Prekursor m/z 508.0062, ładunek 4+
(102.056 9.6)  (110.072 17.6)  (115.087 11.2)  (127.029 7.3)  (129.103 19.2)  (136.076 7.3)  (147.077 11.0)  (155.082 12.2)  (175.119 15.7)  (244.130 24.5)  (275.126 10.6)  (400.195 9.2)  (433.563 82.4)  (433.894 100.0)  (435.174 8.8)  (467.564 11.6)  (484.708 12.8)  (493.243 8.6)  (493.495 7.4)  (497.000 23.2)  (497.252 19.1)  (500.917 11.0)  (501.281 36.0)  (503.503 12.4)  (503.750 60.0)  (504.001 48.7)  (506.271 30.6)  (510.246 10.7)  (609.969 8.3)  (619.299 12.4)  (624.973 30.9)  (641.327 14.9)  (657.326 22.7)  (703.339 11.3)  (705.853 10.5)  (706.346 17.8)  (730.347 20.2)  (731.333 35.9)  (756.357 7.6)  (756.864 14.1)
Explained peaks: 175.12: y1+, 501.28: y4+, 506.27: y8++, 433.56: y10+++, 624.97: y15+++, 400.20: b3+, 731.33: b6+, 467.56: b11+++, 510.25: b12+++, 641.33: y10-NH3++, 705.85: y11-NH3++, 756.36: b12-NH3++, 703.34: a6+, 503.50: precursor-H2O++++, 503.75: precursor-NH3++++, 102.06: imm. E, 433.89: y10+++ M+1, 504.00: precursor-NH3++++ M+1
First choice: RN[+0.9840]QTTEMRPERQPQTR
Reliability: possible, 50%
Close rivals: RNQ[+0.9840]TTEMRPERQPQTR, possible, 40%
Organism: Homo sapiens; Observed mass: 2027.996 Da

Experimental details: Taxonomy: Homo sapiens. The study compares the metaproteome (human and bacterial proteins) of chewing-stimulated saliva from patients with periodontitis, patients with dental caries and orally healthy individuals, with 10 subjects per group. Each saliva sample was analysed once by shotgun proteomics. Sample details: material: stimulated saliva; extract: LysC and trypsin digest; method: nano-LC C18 reversed phase, Q Exactive HF, top12 DDA HCD. Digested with trypsin. Fragment ions were generated by HCD.